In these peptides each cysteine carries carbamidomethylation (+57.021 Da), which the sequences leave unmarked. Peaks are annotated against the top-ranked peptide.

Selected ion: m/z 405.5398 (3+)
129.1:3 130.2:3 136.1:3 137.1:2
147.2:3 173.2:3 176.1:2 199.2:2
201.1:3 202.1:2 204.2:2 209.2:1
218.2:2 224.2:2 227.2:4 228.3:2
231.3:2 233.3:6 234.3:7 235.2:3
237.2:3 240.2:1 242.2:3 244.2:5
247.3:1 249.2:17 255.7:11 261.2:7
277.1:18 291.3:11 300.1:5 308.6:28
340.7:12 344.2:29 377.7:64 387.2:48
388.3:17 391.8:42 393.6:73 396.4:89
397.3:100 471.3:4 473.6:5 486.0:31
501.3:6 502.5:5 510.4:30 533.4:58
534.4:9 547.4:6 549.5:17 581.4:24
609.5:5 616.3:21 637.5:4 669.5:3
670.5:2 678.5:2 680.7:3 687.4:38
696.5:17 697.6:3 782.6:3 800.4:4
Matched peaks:
ion	m/z
y1+	147.2
y2+	234.3
y3+	397.3
y4+	510.4
y4++	255.7
y5+	581.4
y5++	291.3
y6+	696.5
y1-H2O+	129.1
y6-H2O+	678.5
b4-H2O+	501.3
b5-H2O+	616.3
b5-H2O++	308.6
b6-H2O+	687.4
b7-H2O+	800.4
b6-H2O++ or a3+	344.2
Imm-Y	136.1
y6+ M+1	697.6
Interpretation: EKNFDALYSK
Confidence: 99%
Mods: none
Monoisotopic mass: 1213.5979 Da
Error: -0.3 ppm
Observed mass: 1213.598 Da

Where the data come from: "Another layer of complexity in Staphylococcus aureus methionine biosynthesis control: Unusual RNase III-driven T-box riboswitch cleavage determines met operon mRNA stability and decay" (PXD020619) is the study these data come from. Organism of origin: Staphylococcus aureus subsp. aureus str. Newman. Sample details: strain: Newman; material: cells; medium: chemically defined medium without methionine; treatment: methionine addition after methionine deprivation; dose: 10 mM methionine. Digestion protease: trypsin. Expect fragment mass errors of up to 0.5 m/z.